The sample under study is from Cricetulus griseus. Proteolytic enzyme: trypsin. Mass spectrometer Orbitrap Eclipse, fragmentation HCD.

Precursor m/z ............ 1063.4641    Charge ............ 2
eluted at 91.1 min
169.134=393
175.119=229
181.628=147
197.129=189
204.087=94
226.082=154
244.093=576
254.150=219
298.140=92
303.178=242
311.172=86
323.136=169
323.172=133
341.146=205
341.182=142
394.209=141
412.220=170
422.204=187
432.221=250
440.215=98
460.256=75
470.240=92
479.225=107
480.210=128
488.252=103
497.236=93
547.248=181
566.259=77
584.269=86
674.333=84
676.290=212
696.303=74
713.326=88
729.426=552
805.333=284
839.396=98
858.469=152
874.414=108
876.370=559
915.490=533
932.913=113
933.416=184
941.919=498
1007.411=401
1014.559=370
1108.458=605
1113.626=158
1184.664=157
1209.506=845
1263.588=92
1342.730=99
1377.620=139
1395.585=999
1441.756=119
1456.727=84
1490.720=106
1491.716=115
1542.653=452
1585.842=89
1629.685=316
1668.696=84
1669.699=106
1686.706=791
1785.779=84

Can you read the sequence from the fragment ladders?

The precursor, m/z 1063.4641 with charge state 2+, has neutral mass 2124.914 Da.

y ions: C-terminus first, starting mass water plus a proton (19.018):
y1 175.119: +156.101 = R
y2 303.178: +128.059 = Q
y3 432.221: +129.043 = E
y4 547.248: +115.027 = D
y5 676.290: +129.042 = E
y6 805.333: +129.043 = E
y7 876.370: +71.037 = A
y8 1007.411: +131.041 = M
y9 1108.458: +101.047 = T
y10 1209.506: +101.048 = T
y11 1395.585: +186.079 = W
y12 1542.653: +147.068 = F
y13 1629.685: +87.032 = S
y14 1686.706: +57.021 = G
y15 1785.779: +99.073 = V
From the last y ion up to MH+: 340.14 = a gap of unknown composition

From a start of one proton (1.007), the b ions read from the N-terminal end:
b2 244.093: +243.086 = maybe D + Q, or E + N, or G + W; order not shown
b3 341.146: +97.053 = P
b4 440.215: +99.069 = V
b5 497.236: +57.021 = G
b6 584.269: +87.033 = S

What the steps support is [gap 243.086]PVGSFWTTMAEEDEQR; they leave the rest open.

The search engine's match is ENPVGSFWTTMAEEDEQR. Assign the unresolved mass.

EN weighs 243.086, for the gap of 243.086.
Peptide mass: 2124.906 Da (calculated).

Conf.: 99%
Peak assignments: 175.119 [y1], 303.178 [y2], 432.221 [y3], 547.248 [y4], 676.290 [y5], 805.333 [y6], 876.370 [y7], 1007.411 [y8], 1108.458 [y9], 1209.506 [y10], 1395.585 [y11], 1542.653 [y12], 1629.685 [y13], 1686.706 [y14], 1785.779 [y15], 941.919 [y16^2+], 244.093 [b2], 341.146 [b3], 440.215 [b4], 497.236 [b5], 584.269 [b6], 1668.696 [y14-H2O], 932.913 [y16-H2O^2+], 226.082 [b2-H2O], 323.136 [b3-H2O], 422.204 [b4-H2O], 479.225 [b5-H2O], 480.210 [b5-NH3], 566.259 [b6-H2O], 713.326 [b7-H2O], 412.220 [a4], 169.134 [internal-PV-CO], 197.129 [internal-PV], 254.150 [internal-PVG], 311.172 [internal-NPV], 341.182 [internal-PVGS], 488.252 [internal-PVGSF], 674.333 [internal-PVGSFW], 933.416 [y16-H2O^2+ isotope], 1669.699 [y14-H2O isotope]
Probable second peptide in the scan: ILTVEDHYYEGGIGEAVSAAVVGEPGVTVTR (3+), giving 729.426 [y7], 858.469 [y8], 915.490 [y9], 1014.559 [y10], 1113.626 [y11], 1184.664 [y12], 1263.588 [b10], 1342.730 [y14], 1490.720 [b13]